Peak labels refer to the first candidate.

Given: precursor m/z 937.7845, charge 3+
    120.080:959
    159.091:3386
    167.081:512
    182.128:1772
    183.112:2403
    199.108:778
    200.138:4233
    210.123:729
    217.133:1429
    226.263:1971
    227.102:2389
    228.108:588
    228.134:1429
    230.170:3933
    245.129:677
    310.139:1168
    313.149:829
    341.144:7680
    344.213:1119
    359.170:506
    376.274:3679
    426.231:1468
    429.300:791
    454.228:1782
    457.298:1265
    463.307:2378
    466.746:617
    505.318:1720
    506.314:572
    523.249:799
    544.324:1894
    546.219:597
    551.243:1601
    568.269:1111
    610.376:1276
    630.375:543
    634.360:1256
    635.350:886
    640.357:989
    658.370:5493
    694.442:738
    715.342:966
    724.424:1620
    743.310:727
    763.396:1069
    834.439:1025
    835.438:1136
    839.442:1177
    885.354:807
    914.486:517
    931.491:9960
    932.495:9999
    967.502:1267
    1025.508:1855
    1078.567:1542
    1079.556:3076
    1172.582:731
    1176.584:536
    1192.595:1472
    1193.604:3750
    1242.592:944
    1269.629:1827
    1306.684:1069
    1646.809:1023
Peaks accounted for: F immonium = 120.080 | W immonium = 159.091 | tag ion = 230.170 | internal PPD = 310.139 | b1+ = 344.213 | internal NPF = 359.170 | y1+ = 376.274 | a2+ = 429.300 | b2+ = 457.298 | y2+ = 463.307 | b3+ = 544.324 | internal PFGED = 546.219 | y3+ = 610.376 | a4+ = 630.375 | b4-H2O+ = 640.357 | b4+ = 658.370 | y4+ = 724.424 | b6-NH3+ = 835.438 | y5+ = 839.442 | b7+ = 967.502 | y7+ = 1025.508 | y8+ = 1172.582 | b10+ = 1242.592 | y9+ = 1269.629
Hits:
* (+229.16)-NISNPPDMSGWNPFGEDNFSK(+229.16) (firm)
Modifications: a TMT 6/10/11-plex tag on the N-terminus and a TMT 6/10/11-plex tag on K21 | Theoretical neutral mass: 2810.3376 Da | Precursor error: -2.1 ppm | Matched intensity: 34% | Backbone bonds with an ion: 14 of 20 | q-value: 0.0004 | From protein: BMP-2-inducible protein kinase (BMP2K, Q9NSY1) | Position in protein: 614-634 | Observed mass: 2810.332 Da | Residues whose order the peaks leave open: P5-D7, M8-G10, W11-N12, G15-E16

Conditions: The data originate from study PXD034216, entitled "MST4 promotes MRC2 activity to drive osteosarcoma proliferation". In terms of species, the sample is from Homo sapiens. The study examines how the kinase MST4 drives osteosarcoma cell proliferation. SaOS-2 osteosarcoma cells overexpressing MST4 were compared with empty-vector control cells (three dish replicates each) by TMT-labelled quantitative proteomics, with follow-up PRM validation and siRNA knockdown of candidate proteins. Recorded for this sample: strain: SaOS-2; material: osteosarcoma cells; tmt mix: MST4 overexpression and empty vector control, three replicates each. Cleaved with trypsin. For these measurements the instrument was Orbitrap Fusion and fragmentation was done by HCD.